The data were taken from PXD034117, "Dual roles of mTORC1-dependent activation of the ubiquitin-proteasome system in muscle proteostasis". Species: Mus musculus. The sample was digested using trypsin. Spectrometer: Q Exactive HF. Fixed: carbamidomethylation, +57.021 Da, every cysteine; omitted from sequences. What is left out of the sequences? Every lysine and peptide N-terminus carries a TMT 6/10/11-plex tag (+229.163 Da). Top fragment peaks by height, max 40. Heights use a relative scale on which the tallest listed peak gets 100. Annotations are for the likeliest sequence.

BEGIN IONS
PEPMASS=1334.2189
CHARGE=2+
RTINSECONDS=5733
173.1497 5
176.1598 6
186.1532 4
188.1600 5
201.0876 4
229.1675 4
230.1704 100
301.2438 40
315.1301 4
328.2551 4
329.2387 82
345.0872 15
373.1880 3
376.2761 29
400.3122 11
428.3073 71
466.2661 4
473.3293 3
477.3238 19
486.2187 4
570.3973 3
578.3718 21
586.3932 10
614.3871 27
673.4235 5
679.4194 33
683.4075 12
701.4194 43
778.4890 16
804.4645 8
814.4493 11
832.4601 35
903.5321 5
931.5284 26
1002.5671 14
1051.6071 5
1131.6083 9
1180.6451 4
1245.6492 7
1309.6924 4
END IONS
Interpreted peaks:
- 376.2761: y1
- 477.3238: y2
- 578.3718: y3
- 679.4194: y4
- 778.4890: y5
- 1051.6071: y7
- 1180.6451: y8
- 1309.6924: y9
- 329.2387: b1
- 428.3073: b2
- 614.3871: b3
- 701.4194: b4
- 832.4601: b5
- 931.5284: b6
- 1002.5671: b7
- 1131.6083: b8
- 1245.6492: b9
- 683.4075: b4-H2O
- 814.4493: b5-H2O
- 301.2438: a1
- 400.3122: a2
- 586.3932: a3
- 673.4235: a4
- 804.4645: a5
- 903.5321: a6
- 201.0876: int(AE)
- 315.1301: int(AEN)
- 373.1880: int(VWS)
- 486.2187: int(ENLE)
- 230.1704: tag ion
Rank 1: VVWSMVAENLEECIVTTTK, near certain
Mods: only the fixed ones | Formula: C112[13C]8H197N25[15N]2O36S2 | Calculated monoisotopic mass: 2666.4065 Da | Error: +6.3 ppm | Intensity explained: 93% | Bonds covered: 17 of 18 | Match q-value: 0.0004 | Protein match: Titin (Ttn, A2ASS6) | Observed mass: 2666.423 Da